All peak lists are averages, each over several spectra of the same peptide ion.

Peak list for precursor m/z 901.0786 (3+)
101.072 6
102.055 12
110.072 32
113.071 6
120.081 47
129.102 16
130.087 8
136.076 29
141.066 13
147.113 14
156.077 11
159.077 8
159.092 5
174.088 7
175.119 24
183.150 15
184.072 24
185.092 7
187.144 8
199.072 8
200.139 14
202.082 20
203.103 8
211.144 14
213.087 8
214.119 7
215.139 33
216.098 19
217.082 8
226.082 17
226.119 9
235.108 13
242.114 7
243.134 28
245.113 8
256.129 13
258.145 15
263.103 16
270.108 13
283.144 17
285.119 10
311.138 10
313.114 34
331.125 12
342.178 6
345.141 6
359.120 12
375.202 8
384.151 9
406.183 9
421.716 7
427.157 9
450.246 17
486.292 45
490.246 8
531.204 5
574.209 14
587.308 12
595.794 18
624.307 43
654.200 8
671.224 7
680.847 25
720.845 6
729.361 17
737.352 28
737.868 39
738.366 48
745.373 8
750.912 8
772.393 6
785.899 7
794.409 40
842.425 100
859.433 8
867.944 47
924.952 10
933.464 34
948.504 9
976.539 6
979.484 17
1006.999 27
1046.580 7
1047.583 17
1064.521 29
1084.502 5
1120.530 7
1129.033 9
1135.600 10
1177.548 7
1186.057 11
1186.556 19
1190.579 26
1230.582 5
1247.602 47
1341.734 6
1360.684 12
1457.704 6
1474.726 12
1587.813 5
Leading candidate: GT(carb)ENEDFMFLNLGPNHPSAHGAFR - near certain, 99%
Chemical formula: C118H169N35O37S
Monoisotopic mass: 2700.2139 Da
Cleavages seen: 18 of 23
Source protein: NADH-quinone oxidoreductase subunit C/D (nuoC, P33599)
Position in protein: 205-228
Protein's organism: Escherichia coli
Order not shown by the fragments: G1-T2, P14-N15, S18-A19, G21-F23
Marked peaks:
102.055	immonium E
110.072	immonium H
120.081	immonium F
141.066	SA-H2O internal
159.077	SA internal
174.088	a2
175.119	y1
184.072	b2-H2O
185.092	PS internal
202.082	b2
235.108	DF-CO internal
256.129	PSA internal
263.103	DF internal
313.114	b3-H2O
331.125	b3
359.120	NED internal
375.202	FLN internal
406.183	GPNH internal
421.716	y8++
427.157	b4-H2O
450.246	y4
490.246	y9++
574.209	b5
587.308	y5
595.794	y11++
624.307	y12++
671.224	b6-H2O
680.847	y13++
729.361	y14-NH3++
737.868	y14++
738.366	y14++ M+1
745.373	y7
785.899	y15-NH3++
794.409	y15++
842.425	y8
859.433	y16-NH3++
867.944	y16++
924.952	y17-NH3++
933.464	y17++
979.484	y9
1006.999	y18++
1064.521	y19++
1120.530	y20-NH3++
1129.033	y20++
1177.548	y21-NH3++
1186.057	y21++
1186.556	y21++ M+1
1190.579	y11
1230.582	y12-NH3
1247.602	y12
1360.684	y13
1457.704	y14-NH3
1474.726	y14
1587.813	y15

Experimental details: Source organism: Escherichia coli. Peptide fragmentation: HCD.